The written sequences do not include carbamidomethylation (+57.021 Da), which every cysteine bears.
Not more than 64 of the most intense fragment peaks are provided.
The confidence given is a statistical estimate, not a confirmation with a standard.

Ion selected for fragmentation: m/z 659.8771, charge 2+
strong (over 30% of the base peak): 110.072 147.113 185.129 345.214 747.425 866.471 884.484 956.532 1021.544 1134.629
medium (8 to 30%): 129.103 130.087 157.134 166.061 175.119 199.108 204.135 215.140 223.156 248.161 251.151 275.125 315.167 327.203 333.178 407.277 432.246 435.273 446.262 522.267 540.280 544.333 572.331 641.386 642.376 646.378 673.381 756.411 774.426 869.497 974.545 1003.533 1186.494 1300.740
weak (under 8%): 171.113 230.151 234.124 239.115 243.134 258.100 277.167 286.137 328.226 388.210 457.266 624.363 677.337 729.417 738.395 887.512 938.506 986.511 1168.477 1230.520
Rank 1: AIIHHTTLSPTK (firm)
Modifications: none
Monoisotopic mass: 1317.7405 Da
Intensity explained: 79%
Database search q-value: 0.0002
Protein: Glycogen branching enzyme (SRIMR7_29830, A0ABY3Z8A4)
Residues: 2-13
Organism: Streptomyces rimosus
Neutral mass: 1317.740 Da
Explained peaks:
- 110.072: immonium H
- 129.103: y1-H2O
- 130.087: y1-NH3
- 147.113: y1
- 157.134: a2
- 171.113: int. PT-CO
- 185.129: b2
- 199.108: int. PT
- 215.140: int. TL
- 223.156: int. IH-CO
- 230.151: y2-H2O
- 239.115: int. HT
- 248.161: y2
- 251.151: int. IH
- 275.125: int. HH
- 327.203: y3-H2O
- 345.214: y3
- 388.210: int. IHH
- 407.277: a4
- 432.246: y4
- 435.273: b4
- 544.333: a5
- 572.331: b5
- 624.363: y11²⁺
- 646.378: y6
- 673.381: b6
- 729.417: y7-H2O
- 747.425: y7
- 756.411: b7-H2O
- 774.426: b7
- 866.471: y8-H2O
- 869.497: b8-H2O
- 884.484: y8
- 887.512: b8
- 956.532: b9-H2O
- 974.545: b9
- 1003.533: y9-H2O
- 1021.544: y9
- 1134.629: y10

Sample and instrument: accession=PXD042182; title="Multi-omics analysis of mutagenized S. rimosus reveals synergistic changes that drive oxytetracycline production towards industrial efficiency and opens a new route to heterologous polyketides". Species: Streptomyces rimosus subsp. rimosus. Proteins were proteolysed with trypsin. Data acquired on Q Exactive HF. The peak lists were processed by MaxQuant, which moves fragments of known charge to their 1+ m/z.